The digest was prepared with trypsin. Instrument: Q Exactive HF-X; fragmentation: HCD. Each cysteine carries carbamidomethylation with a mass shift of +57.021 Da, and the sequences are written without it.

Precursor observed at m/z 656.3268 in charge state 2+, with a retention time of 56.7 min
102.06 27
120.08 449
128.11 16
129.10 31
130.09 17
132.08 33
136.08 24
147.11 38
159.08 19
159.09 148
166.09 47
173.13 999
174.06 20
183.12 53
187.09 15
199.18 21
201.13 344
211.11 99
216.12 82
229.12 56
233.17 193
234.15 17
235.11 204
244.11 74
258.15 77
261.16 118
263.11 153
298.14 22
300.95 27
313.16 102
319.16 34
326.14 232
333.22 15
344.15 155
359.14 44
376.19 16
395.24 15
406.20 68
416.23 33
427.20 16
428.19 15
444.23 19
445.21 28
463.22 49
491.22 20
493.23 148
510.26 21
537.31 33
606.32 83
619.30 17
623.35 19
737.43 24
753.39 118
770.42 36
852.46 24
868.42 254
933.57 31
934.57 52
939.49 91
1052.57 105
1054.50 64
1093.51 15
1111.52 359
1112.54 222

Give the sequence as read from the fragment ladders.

Precursor record: m/z 656.3268 | charge 2+ | neutral mass 1310.639 Da.

Start at 19.018 (water plus a proton) and follow the y series from the C-terminus:
y1 147.11: +128.09 = K
y3 319.16: +172.05 = perhaps D + G (order unknown)
y4 406.20: +87.04 = S
y5 493.23: +87.03 = S
y6 606.32: +113.09 = L/I
y7 753.39: +147.07 = F
y8 868.42: +115.03 = D
y9 1054.50: +186.08 = W
y10 1111.52: +57.02 = G
Last y -> MH+ (whole peptide): 200.13 = perhaps L/I + S, or T + V (order unknown)

In the b series, reading runs from the N-terminus and begins at a proton (1.007):
b2 201.13: +200.12 = perhaps L/I + S, or T + V (order unknown)
b3 258.15: +57.02 = G
b4 444.23: +186.08 = W

These singly charged ions give only part of the sequence: <gap 200.12>GWDFLSS<gap 172.05>K. Read L as L or I.

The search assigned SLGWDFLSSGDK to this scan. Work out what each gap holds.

Gap 200.12 -> SL (200.116)
Gap 172.05 -> GD (172.048)
The whole peptide comes to 1310.614 Da, against 1310.639 measured.

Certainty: near certain, 99%
What each peak is:
147.11	y1
319.16	y3
406.20	y4
493.23	y5
606.32	y6
753.39	y7
868.42	y8
1054.50	y9
1111.52	y10
201.13	b2
258.15	b3
444.23	b4
129.10	y1-H2O
130.09	y1-NH3
1093.51	y10-H2O
183.12	b2-H2O
173.13	a2
416.23	a4
216.12	int GW-CO
235.11	int DF-CO
244.11	int GW
263.11	int DF
359.14	int GWD
376.19	int DFL
463.22	int DFLS
120.08	immonium F
159.09	immonium W
Looks chimeric with: FLLSDTVGFVSK, charge 2, m/z 656.87; its peaks: y2 234.15, b2 261.16, y3 333.22, y5 537.31, y7 737.43, y8 852.46, y9 939.49, y10 1052.57